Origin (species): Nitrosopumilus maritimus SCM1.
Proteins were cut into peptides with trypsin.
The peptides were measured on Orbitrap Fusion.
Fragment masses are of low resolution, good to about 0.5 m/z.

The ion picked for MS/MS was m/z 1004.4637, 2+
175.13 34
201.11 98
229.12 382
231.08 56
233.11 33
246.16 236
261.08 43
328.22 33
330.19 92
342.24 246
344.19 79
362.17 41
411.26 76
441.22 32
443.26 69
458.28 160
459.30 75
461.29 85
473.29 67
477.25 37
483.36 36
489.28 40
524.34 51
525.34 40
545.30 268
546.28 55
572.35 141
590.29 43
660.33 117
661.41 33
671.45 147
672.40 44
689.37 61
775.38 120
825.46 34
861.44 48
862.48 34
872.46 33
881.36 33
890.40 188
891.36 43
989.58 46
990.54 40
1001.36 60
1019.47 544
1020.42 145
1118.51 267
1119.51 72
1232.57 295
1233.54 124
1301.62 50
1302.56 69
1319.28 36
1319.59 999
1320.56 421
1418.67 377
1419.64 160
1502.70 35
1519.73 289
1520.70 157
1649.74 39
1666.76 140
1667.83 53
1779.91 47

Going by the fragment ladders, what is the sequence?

The precursor sits at m/z 1004.4637 with charge 2+, so the neutral mass is 2006.913 Da.

y ions in order from the C-terminus, measured from water plus a proton (19.018):
y1 175.13: +156.11 = R
y2 246.16: +71.03 = A
y4 458.28: +212.12 = perhaps D + P, or L/I + V (order unknown)
y5 545.30: +87.02 = S
y6 660.33: +115.03 = D
y7 775.38: +115.05 = D
y8 890.40: +115.02 = D
y9 1019.47: +129.07 = E
y10 1118.51: +99.04 = V
y11 1232.57: +114.06 = N
y12 1319.59: +87.02 = S
y13 1418.67: +99.08 = V
y14 1519.73: +101.06 = T
y15 1666.76: +147.03 = F
y16 1779.91: +113.15 = L/I
Subtract the last y ion from the whole peptide (MH+): 228.01 = perhaps D + L/I, or E + V, or M + P, or N + N (order unknown)

For the b series, read from the N-terminus and start from a proton (1.007):
b2 229.12: +228.11 = perhaps D + L/I, or E + V, or M + P, or N + N (order unknown)
b3 342.24: +113.12 = L/I
b4 489.28: +147.04 = F
b5 590.29: +101.01 = T
b6 689.37: +99.08 = V
b(n) 989.58: +300.21 = perhaps H + Y, or N + W (order unknown)

So far the sequence reads <gap 228.11>LFTVSNVEDDDS<gap 212.12>AR, with masses in place of the unread parts. L stands for leucine or isoleucine, which have the same mass.

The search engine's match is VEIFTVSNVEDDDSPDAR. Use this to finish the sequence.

VE accounts for the 228.11 gap (calc. 228.111).
PD accounts for the 212.12 gap (calc. 212.080).
The peptide's calculated mass is 2006.907 Da.

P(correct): 99%
What each peak is: 1319.59 [y12], 1019.47 [y9], 1320.56 [y12 isotope], 229.12 [b2], 1418.67 [y13], 1232.57 [y11], 1519.73 [y14], 545.30 [y5], 1118.51 [y10], 342.24 [b3], 246.16 [y2], 890.40 [y8], 1419.64 [y13 isotope], 458.28 [y4], 1520.70 [y14 isotope], 671.45 [b6-H2O], 1020.42 [y9 isotope], 572.35 [b5-H2O], 1666.76 [y15], 1233.54 [y11 isotope], 775.38 [y7], 660.33 [y6], 201.11 [a2], 461.29 [a4], 344.19 [y3-NH3], 1119.51 [y10 isotope], 1302.56 [y12-NH3], 689.37 [b6], 1001.36 [y9-H2O], 546.28 [y5 isotope], 1667.83 [y15 isotope], 1301.62 [y12-H2O], 1779.91 [y16], 989.58 [b9], 590.29 [b5], 891.36 [y8 isotope], 489.28 [b4], 1649.74 [y15-NH3], 1502.70 [y14-NH3], 175.13 [y1], 441.22 [y4-NH3]